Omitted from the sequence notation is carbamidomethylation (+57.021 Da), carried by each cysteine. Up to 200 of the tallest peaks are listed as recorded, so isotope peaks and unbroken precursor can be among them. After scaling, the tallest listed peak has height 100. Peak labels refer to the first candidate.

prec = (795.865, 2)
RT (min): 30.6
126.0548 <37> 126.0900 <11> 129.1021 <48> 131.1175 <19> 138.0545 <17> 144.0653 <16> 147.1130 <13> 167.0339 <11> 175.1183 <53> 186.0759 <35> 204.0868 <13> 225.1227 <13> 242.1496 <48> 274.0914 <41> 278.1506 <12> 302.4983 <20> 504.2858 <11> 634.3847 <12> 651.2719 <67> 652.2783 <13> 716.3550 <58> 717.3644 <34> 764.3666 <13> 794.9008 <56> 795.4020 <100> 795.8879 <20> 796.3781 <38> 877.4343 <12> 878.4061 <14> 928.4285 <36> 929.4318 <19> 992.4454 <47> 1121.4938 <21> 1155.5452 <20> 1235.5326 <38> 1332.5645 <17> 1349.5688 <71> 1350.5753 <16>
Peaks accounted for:
175.1183: y1
878.4061: y7
992.4454: y8
1121.4938: y9
1235.5326: y10
1349.5688: y11
242.1496: b2
1332.5645: y11-NH3
225.1227: b2-NH3
1350.5753: y11 iso1
Proposed peptide: LQNNENN[Deamidated]ISCVER
Probability correct: 30%
Runners-up: LQNNEN[Deamidated]NISCVER [10%]
The doubt is over which residue is modified.

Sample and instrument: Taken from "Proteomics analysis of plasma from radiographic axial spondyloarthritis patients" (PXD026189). Species sampled: Homo sapiens. The sample: material: depleted plasma; treatment: adalimumab; clinical group: axial spondyloarthritis, responder. Digestion of the proteins employed trypsin. Instrument = Q Exactive HF.